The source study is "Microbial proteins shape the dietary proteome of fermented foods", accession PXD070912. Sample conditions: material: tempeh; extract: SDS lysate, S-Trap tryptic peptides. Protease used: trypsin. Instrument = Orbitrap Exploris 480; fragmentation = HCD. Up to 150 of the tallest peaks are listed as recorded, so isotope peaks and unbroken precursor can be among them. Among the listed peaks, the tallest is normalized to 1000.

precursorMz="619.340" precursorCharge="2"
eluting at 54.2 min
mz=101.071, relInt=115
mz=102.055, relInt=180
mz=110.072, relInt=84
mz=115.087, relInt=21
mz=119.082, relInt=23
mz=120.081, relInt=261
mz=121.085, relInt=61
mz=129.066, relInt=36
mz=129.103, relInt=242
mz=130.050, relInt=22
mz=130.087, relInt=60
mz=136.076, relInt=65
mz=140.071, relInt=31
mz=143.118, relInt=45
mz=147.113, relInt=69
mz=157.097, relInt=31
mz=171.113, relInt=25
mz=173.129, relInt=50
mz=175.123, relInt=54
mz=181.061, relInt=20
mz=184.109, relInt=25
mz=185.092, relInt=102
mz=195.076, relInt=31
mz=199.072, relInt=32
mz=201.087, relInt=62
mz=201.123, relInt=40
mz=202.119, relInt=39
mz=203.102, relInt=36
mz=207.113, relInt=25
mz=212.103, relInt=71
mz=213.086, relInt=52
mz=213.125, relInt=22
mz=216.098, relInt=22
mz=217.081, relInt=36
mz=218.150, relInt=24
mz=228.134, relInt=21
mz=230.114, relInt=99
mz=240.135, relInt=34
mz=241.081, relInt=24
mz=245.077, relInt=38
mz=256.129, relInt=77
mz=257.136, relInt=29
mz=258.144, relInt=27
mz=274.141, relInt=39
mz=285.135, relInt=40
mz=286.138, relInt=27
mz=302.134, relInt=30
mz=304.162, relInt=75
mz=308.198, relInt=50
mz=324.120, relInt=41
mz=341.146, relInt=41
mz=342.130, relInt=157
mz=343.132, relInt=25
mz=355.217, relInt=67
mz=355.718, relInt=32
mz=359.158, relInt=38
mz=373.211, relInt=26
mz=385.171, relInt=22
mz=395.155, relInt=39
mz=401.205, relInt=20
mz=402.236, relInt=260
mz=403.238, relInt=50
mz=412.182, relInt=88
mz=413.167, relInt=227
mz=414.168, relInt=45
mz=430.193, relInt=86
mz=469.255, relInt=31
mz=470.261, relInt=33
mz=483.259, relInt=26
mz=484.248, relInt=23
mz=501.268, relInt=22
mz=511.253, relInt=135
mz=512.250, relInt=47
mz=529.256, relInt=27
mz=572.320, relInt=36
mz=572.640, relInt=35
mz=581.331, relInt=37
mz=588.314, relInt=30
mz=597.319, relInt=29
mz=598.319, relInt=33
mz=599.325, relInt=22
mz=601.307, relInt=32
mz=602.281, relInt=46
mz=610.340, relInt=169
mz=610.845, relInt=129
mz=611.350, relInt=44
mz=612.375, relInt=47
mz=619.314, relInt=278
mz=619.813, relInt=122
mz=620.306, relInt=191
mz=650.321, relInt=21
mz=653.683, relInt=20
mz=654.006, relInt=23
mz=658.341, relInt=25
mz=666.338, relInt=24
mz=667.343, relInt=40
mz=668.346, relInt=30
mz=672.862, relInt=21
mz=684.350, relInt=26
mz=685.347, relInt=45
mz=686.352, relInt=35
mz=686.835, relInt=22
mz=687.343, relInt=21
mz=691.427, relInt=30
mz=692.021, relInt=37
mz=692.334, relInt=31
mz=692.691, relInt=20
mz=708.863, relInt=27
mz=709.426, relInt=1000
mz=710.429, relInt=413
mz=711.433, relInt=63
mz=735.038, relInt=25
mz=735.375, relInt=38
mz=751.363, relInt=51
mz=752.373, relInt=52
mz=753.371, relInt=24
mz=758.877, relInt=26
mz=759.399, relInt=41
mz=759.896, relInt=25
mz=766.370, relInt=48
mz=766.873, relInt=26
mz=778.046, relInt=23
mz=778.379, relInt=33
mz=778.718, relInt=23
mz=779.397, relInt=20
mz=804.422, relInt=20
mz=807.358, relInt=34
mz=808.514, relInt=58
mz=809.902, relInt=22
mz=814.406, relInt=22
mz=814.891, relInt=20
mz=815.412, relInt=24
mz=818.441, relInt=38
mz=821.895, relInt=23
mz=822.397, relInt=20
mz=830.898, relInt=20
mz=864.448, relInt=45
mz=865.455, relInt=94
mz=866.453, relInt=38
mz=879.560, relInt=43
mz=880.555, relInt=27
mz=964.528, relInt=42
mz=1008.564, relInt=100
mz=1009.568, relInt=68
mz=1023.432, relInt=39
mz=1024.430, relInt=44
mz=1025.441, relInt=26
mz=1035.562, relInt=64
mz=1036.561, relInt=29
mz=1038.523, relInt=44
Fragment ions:
- 147.113: y1
- 218.150: y2
- 402.236: y4
- 612.375: y6
- 709.426: y7
- 355.217: y7++
- 230.114: b2
- 359.158: b3
- 430.193: b4
- 129.103: y1-H2O
- 130.087: y1-NH3
- 201.123: y2-NH3
- 212.103: b2-H2O
- 213.086: b2-NH3
- 341.146: b3-H2O
- 342.130: b3-NH3
- 412.182: b4-H2O
- 413.167: b4-NH3
- 511.253: b5-H2O
- 818.441: b8-H2O
- 101.071: a1
- 202.119: a2
- 610.340: precursor-H2O++
- 143.118: internal AV-CO
- 157.097: internal PS-CO
- 171.113: internal AV
- 185.092: internal PS
- 201.087: internal EA
- 256.129: internal PSA
- 302.134: internal TEA
- 308.198: internal PPI
- 401.205: internal TEAV
- 102.055: E immonium
- 343.132: b3-NH3 isotope
- 355.718: y7++ isotope
- 403.238: y4 isotope
- 414.168: b4-NH3 isotope
- 610.845: precursor-H2O++ isotope
- 611.350: precursor-H2O++ 2nd isotope
- 710.429: y7 isotope
- 711.433: y7 2nd isotope
Possible peptides:
1) QTEAVPPIPSAK	90%
Modifications: none
Calculated mass: 1236.6714 Da
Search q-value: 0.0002
Residues the ladder does not order: Q1-T2, P7-I8, P9-S10
Apparently also in the isolation window: TTAVITC[Carbamidomethyl]TLEK/2 at m/z 618.83, with b2 203.102, b3 274.141, b4 373.211, y5 650.321, y6 751.363, y7 864.448